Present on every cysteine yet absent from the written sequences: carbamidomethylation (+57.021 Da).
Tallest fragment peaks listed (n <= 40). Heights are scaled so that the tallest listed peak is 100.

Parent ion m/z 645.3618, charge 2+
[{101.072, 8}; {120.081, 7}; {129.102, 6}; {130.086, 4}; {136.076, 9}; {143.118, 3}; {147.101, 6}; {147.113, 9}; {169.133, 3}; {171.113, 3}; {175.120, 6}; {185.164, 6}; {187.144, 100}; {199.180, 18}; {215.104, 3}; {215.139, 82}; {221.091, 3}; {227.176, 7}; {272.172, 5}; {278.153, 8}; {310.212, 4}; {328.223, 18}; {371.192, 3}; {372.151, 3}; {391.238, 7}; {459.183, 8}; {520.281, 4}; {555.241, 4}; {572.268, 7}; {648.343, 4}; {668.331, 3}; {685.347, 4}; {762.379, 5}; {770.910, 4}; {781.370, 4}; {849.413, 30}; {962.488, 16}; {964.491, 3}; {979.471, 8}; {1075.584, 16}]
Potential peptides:
- TLLLSNQEIMK (prob. 99%)
Calculated mass: 1288.7061 Da
Bond coverage: 9 of 10
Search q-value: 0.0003
Source protein: Uncharacterized protein (CHLRE_04g217914v5, A0A2K3DTF4)
Position in protein: 316-326
Order not fixed by the main ion series: T1-L2
Annotated peaks:
[{101.072, 8} Q immonium; {120.081, 7} unknown; {129.102, 6} y1-H2O; {130.086, 4} y1-NH3; {136.076, 9} unknown; {143.118, 3} unknown; {147.101, 6} unknown; {147.113, 9} y1; {169.133, 3} unknown; {171.113, 3} unknown; {175.120, 6} unknown; {185.164, 6} unknown; {187.144, 100} a2; {199.180, 18} internal LL-CO; {215.104, 3} unknown; {215.139, 82} b2; {221.091, 3} unknown; {227.176, 7} internal LL; {272.172, 5} unknown; {278.153, 8} y2; {310.212, 4} b3-H2O; {328.223, 18} b3; {371.192, 3} internal QEI; {372.151, 3} internal NQE; {391.238, 7} y3; {459.183, 8} internal SNQE; {520.281, 4} y4; {555.241, 4} unknown; {572.268, 7} unknown; {648.343, 4} y5; {668.331, 3} unknown; {685.347, 4} unknown; {762.379, 5} y6; {770.910, 4} unknown; {781.370, 4} unknown; {849.413, 30} y7; {962.488, 16} y8; {964.491, 3} unknown; {979.471, 8} unknown; {1075.584, 16} y9]

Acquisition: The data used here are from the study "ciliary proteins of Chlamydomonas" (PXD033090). Sample: Chlamydomonas reinhardtii. Recorded for this sample: strain: 21gr (CC-1690, mt+); genotype: wild type; material: cilia. The protease here was trypsin. The measurements used Q Exactive HF as the mass spectrometer and HCD for fragmentation.